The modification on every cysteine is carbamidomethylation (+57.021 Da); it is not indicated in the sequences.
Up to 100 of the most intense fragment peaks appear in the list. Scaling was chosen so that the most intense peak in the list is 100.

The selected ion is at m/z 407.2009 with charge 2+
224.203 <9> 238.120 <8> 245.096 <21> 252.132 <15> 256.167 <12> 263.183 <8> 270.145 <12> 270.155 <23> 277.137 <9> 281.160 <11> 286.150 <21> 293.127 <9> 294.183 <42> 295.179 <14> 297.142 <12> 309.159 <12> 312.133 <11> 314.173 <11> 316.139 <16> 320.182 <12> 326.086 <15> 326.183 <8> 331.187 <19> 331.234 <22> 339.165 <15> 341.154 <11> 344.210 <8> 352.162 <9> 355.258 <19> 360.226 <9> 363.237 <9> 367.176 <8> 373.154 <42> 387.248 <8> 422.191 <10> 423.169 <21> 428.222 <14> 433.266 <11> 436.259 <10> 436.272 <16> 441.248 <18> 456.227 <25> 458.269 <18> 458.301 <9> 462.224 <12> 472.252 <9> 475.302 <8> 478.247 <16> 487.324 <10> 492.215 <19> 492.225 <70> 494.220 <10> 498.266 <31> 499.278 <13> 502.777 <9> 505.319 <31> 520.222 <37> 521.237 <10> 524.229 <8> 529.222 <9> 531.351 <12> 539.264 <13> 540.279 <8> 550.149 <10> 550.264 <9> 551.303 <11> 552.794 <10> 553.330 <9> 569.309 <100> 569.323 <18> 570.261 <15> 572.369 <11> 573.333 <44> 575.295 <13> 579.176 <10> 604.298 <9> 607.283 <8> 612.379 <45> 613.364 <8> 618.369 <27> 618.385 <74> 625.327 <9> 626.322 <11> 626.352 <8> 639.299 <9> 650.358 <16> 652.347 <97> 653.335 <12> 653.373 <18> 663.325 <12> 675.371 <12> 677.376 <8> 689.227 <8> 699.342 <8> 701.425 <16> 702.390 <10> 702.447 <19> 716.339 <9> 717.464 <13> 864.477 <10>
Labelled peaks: 294.183 [y(2) +FK], 441.248 [y(3) +F], 498.266 [y(4) +G], 569.309 [y(5) +A], 716.339 [y(6) +M(ox)], 245.096 [b(2) +PM(ox)], 316.139 [b(3) +A], 373.154 [b(4) +G], 520.222 [b(5) +F], 652.347 [y(6)-64], 252.132 [b(3)-64], 456.227 [b(5)-64], 492.225 [a(5)]
Interpretation: PM(ox)AGFFK
Est. probability: 0.95
Competing matches: nothing close
Precursor mass error: -2.3 ppm | Explained intensity: 31% | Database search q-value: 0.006 | Protein match: Cytochrome b-c1 complex subunit 8 (qcr8, P50523) | Order not shown by the fragments: F6-K7

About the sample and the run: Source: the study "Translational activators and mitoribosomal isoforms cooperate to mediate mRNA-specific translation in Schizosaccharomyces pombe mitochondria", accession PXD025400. Organism of origin: Schizosaccharomyces pombe 927. Anti-cMyc immunoprecipitation from mitochondria (Mg2+), short SDS-PAGE migration, Coomassie staining, in-gel trypsin digestion; nanoElute C18 Aurora column 100 min gradient, timsTOF Pro PASEF DDA, m/z 100-1700. Conditions of this sample: material: mitochondria; extract: anti-cMyc immunoprecipitate. Proteolysis: trypsin. For these measurements the instrument was timsTOF Pro.